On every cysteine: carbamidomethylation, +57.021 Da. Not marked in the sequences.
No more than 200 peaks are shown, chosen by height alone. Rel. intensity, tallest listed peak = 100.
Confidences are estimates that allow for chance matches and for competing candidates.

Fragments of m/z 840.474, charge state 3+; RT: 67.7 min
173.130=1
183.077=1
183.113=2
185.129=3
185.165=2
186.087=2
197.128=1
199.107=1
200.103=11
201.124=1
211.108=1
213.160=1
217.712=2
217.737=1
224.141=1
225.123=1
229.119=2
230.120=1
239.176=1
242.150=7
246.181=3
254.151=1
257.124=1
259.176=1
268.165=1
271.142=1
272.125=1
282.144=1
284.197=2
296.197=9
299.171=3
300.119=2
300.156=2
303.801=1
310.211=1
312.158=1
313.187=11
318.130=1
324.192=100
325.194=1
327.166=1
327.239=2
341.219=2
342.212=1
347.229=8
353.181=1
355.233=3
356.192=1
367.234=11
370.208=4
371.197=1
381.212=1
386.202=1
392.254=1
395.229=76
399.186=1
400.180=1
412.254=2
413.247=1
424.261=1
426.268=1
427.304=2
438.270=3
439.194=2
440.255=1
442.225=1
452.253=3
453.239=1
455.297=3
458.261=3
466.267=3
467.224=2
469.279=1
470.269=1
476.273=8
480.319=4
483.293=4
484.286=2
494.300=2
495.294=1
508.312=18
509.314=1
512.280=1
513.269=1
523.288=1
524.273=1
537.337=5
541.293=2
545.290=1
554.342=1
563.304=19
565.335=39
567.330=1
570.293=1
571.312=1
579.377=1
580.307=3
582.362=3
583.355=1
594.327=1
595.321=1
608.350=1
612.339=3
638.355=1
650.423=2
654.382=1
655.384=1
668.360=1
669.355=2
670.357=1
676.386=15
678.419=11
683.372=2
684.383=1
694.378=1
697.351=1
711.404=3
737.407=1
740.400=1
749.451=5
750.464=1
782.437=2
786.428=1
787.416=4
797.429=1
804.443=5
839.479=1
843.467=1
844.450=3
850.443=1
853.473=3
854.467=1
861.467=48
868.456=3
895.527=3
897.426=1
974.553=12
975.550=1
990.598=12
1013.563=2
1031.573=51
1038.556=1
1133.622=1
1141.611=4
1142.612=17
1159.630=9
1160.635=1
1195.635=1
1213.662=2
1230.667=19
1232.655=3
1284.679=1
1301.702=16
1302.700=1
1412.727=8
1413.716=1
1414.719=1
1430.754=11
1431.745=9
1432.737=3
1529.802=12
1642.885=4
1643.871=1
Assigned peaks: 246.181: y2+ +VK; 347.229: y3+ +T; 476.273: y4+ +E; 563.304: y5+ +S; 676.386: y6+ +L; 804.443: y7+ +Q; 861.467: y8+ +G; 974.553: y9+ +L; 1031.573: y10+ +G; 1159.630: y11+ +Q; 1230.667: y12+ +A; 1301.702: y13+ +A; 1430.754: y14+ +E; 211.108: b2+ +(pyro)-QV; 324.192: b3+ +L; 395.229: b4+ +A; 508.312: b5+ +L; 565.335: b6+ +G; 678.419: b7+ +L; 749.451: b8+ +A; 990.598: b10+ +QL; 458.261: y4-H2O+; 545.290: y5-H2O+; 786.428: y7-H2O+; 787.416: y7-NH3+; 1013.563: y10-H2O+; 1141.611: y11-H2O+; 1142.612: y11-NH3+; 571.312: y11-H2O++; 1284.679: y13-NH3+; 1412.727: y14-H2O+; 183.113: a2+; 296.197: a3+; 367.234: a4+; 480.319: a5+; 537.337: a6+; 650.423: a7+; 173.130: internal-LS-CO; 185.129: internal-LA; 185.165: internal-VL-CO; 186.087: internal-QG; 200.103: internal-AQ; 201.124: internal-LS; 213.160: internal-VL; 229.119: internal-VE; 242.150: internal-QL; 257.124: internal-AQG; 271.142: internal-AAQ; 272.125: internal-EAA; 282.144: internal-VEA-H2O; 284.197: internal-VLA; 299.171: internal-QGL; 300.119: internal-SET-H2O; 300.156: internal-VEA; 313.187: internal-LAQ; 318.130: internal-SET; 341.219: internal-QLV; 355.233: internal-LALG; 356.192: internal-QGLG; 370.208: internal-GLAQ; 386.202: internal-GQLS; 400.180: internal-EAAQ; 412.254: internal-AQLV; 426.268: internal-LAQL; 230.120: internal-VE M+1; 325.194: b3+ M+1; 509.314: b5+ M+1; 975.550: y9+ M+1; 1160.635: y11+ M+1; 1302.700: y13+ M+1
Assignment: (pyro)-QVLALGLAQLVEAAQGLGQLSETVK
Estimated confidence: 99%
Modifications: cyclisation to pyroglutamate on the N-terminus
Calculated monoisotopic mass: 2518.4007 Da
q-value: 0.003
From protein: Soluble scavenger receptor cysteine-rich domain-containing protein SSC5D (Ssc5d, Q8BV57)
Location: 1317-1341
Measured neutral mass: 2518.400 Da
Residues the ladder does not order: Q1-V2, Q9-L10, V24-K25

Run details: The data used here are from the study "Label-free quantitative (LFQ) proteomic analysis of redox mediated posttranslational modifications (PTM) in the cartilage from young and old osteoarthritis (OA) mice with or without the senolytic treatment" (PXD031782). Sample source (organism): Mus musculus. The sample: strain: C57BL/6; material: knee joint cartilage; health: osteoarthritis (anterior cruciate ligament transection). Protein cleavage by trypsin. Tandem mass spectra were obtained on Q Exactive HF.